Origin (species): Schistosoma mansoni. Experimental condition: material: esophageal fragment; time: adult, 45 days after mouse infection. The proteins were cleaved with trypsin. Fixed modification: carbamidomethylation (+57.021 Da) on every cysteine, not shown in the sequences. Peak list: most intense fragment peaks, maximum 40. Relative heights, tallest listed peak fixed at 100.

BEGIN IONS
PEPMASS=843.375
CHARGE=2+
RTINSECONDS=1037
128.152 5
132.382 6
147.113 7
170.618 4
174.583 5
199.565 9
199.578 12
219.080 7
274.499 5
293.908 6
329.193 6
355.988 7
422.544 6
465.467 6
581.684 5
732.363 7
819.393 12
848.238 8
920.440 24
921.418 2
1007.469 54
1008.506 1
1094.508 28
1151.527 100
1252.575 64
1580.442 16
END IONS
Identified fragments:
219.080 → b2
329.193 → y3
732.363 → y7
819.393 → y8
920.440 → y9
1007.469 → y10
1094.508 → y11
1151.527 → y12
1252.575 → y13
Proposed sequence: MSSQTGSSTSTSNTGPR - confident
PTMs: none
Share of listed intensity explained: 73%
Bonds covered: 9 of 16
Neutral mass: 1684.735 Da